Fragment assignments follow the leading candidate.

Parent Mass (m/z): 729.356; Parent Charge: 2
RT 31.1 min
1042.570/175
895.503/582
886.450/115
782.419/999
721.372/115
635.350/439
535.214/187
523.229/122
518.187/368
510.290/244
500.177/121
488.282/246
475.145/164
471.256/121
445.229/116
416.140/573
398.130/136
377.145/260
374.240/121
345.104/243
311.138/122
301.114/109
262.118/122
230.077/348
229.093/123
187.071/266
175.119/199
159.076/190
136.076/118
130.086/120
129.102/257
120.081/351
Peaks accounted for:
120.081 immonium F
129.102 y1-H2O
130.086 y1-NH3
159.076 a2
187.071 b2
229.093 int NN
230.077 int DN
262.118 int FN
301.114 b3
345.104 int DND
374.240 y3
377.145 int NDF
398.130 b4-H2O
416.140 b4
471.256 y4-NH3
488.282 y4
523.229 int FFNN
635.350 y5
782.419 y6
895.503 y7
1042.570 y8
Top hit: ADNDFIFFNNLK, 99%
Explained intensity: 76%
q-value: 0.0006
Measured neutral mass: 1456.697 Da
Order not shown by the fragments: A1-D2, N10-K12

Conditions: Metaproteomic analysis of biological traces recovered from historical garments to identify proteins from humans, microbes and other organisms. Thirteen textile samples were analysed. Conditions of this sample: material: biological traces on historical clothing; extract: SDS-PAGE single band, trypsin digest. Enzyme used for proteolysis: trypsin. The instrument was Orbitrap Astral.